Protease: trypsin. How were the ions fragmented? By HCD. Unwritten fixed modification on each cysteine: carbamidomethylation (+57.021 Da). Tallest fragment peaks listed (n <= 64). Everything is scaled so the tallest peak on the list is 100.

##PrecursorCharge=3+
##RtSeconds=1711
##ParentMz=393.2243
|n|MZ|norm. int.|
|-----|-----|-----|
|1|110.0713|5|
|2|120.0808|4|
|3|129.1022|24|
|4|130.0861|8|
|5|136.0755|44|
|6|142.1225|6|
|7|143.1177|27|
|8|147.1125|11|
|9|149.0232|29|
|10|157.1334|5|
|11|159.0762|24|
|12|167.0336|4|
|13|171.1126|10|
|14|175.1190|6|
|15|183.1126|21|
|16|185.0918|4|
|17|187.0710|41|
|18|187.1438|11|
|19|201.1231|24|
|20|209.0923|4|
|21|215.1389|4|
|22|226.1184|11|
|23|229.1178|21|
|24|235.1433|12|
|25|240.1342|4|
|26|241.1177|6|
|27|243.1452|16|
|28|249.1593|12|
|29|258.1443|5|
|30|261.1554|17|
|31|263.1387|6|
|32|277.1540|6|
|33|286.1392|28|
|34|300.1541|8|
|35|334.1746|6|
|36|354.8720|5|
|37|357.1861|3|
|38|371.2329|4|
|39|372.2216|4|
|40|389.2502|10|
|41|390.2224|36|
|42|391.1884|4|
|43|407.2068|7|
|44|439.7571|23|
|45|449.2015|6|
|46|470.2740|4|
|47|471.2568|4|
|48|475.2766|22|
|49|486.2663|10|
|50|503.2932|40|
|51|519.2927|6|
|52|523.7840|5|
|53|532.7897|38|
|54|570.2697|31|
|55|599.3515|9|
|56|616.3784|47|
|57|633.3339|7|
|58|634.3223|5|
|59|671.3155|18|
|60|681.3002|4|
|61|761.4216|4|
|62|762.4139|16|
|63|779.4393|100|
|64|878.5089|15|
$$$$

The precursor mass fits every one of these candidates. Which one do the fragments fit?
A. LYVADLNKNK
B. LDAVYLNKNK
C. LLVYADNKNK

Option B.

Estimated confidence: 99%
Fragment annotation: {"147.11": "y1", "261.16": "y2", "389.25": "y3", "503.29": "y4", "616.38": "y5", "779.44": "y6", "390.22": "y6++", "878.51": "y7", "439.76": "y7++", "475.28": "y8++", "532.79": "y9++", "229.12": "b2", "300.15": "b3", "129.10": "y1-H2O", "130.09": "y1-NH3", "243.15": "y2-H2O", "372.22": "y3-NH3", "486.27": "y4-NH3", "599.35": "y5-NH3", "762.41": "y6-NH3", "523.78": "y9-H2O++", "201.12": "a2", "143.12": "internal AV-CO", "159.08": "internal DA-CO", "171.11": "internal AV", "187.07": "internal DA", "235.14": "internal VY-CO", "249.16": "internal YL-CO", "263.14": "internal VY", "277.15": "internal YL", "286.14": "internal DAV", "334.17": "internal AVY", "357.19": "internal NKN", "449.20": "internal DAVY", "470.27": "internal LNKN", "519.29": "internal YLNK", "136.08": "imm. Y"}